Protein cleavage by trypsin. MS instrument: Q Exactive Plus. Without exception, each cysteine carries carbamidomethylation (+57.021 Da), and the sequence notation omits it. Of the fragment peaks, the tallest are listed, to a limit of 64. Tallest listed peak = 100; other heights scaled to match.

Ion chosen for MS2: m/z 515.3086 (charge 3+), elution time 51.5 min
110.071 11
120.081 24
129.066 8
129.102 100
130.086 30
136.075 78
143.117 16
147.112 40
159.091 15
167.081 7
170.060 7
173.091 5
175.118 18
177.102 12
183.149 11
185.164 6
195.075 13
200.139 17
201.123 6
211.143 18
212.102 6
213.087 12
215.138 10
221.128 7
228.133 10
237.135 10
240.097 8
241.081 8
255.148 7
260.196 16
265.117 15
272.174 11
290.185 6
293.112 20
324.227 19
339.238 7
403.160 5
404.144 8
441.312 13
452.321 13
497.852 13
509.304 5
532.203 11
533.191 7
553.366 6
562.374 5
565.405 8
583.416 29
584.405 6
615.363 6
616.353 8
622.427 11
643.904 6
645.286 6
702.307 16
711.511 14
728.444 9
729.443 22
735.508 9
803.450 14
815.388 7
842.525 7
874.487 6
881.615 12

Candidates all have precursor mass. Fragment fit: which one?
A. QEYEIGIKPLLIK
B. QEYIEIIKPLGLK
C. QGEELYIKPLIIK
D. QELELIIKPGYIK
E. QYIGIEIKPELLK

A. Ion types: b and y; matched: 9 for A, 6 for B, 4 for C, 3 for D and 2 for E.

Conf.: 99%
Peak annotations: y1-H2O (129.102); y1-NH3 (130.086); Imm-Y (136.075); y1 (147.112); b2-H2O (240.097); b2-NH3 (241.081); y2 (260.196); internal PLL (324.227); internal IKP (339.238); b3-H2O (403.160); b3-NH3 (404.144); y8²⁺ (441.312); internal IKPL (452.321); y9²⁺ (497.852); precursor-H2O³⁺ (509.304); b4-H2O (532.203); b4-NH3 (533.191); y10-H2O²⁺ (553.366); y10²⁺ (562.374); y5 (583.416); y11²⁺ (643.904); b5-H2O (645.286); b6-H2O (702.307); y6 (711.511); b7-H2O (815.388); y8 (881.615)